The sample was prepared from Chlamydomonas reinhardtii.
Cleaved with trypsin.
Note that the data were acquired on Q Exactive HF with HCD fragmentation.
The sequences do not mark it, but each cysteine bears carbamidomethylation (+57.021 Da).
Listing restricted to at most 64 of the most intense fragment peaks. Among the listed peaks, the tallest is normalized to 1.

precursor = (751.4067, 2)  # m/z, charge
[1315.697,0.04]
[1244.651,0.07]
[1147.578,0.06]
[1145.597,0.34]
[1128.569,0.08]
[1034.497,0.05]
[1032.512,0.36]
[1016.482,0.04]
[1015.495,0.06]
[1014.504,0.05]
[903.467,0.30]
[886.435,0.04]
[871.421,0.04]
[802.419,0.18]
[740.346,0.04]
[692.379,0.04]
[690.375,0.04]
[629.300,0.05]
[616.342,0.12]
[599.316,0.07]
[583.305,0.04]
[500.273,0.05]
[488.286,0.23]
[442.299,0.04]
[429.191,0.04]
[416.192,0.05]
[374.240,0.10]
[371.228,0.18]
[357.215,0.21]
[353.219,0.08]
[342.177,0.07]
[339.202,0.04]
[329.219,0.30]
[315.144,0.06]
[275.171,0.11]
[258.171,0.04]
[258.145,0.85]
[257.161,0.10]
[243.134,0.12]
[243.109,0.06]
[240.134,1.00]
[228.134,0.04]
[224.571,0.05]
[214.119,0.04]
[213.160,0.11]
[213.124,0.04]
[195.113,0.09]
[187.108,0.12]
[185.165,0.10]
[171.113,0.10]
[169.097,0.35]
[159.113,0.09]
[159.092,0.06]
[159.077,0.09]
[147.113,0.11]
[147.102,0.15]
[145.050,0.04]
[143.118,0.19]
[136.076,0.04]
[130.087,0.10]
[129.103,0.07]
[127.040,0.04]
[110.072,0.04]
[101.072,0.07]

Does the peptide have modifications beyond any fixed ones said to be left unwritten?
Nope.

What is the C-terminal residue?
Residue: lysine (K).

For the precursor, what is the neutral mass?
The value is 1500.799 Da, the product of (m/z − 1.00728) and 2.

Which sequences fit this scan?
VSAVLETWQNVQK - almost certain

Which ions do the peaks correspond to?
imm(Q) = 101.072, y_1-H2O = 129.103, y_1-NH3 = 130.087, internal AV-CO = 143.118, y_1 = 147.113, internal SA = 159.077, imm(W) = 159.092, a_2 = 159.113, b_2-H2O = 169.097, internal AV = 171.113, internal VL-CO = 185.165, b_2 = 187.108, internal VL = 213.160, internal NV = 214.119, internal VQ = 228.134, b_3-H2O = 240.134, internal QN = 243.109, internal LE = 243.134, y_2-H2O = 257.161, b_3 = 258.145, y_2 = 275.171, internal WQ = 315.144, a_4 = 329.219, b_4-H2O = 339.202, internal QNV = 342.177, b_4 = 357.215, internal SAVL = 371.228, y_3 = 374.240, internal TWQ = 416.192, internal WQN = 429.191, y_4 = 488.286, y_5-NH3 = 599.316, y_5 = 616.342, y_6 = 802.419, y_7-NH3 = 886.435, y_7 = 903.467, y_8-H2O = 1014.504, y_8 = 1032.512, b_10 = 1128.569, y_9 = 1145.597, y_11 = 1315.697

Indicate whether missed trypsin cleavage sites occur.
No.

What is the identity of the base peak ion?
m/z 240.134 = b_3-H2O; the first 3 residues (VSA), charge 1+ after loss of water.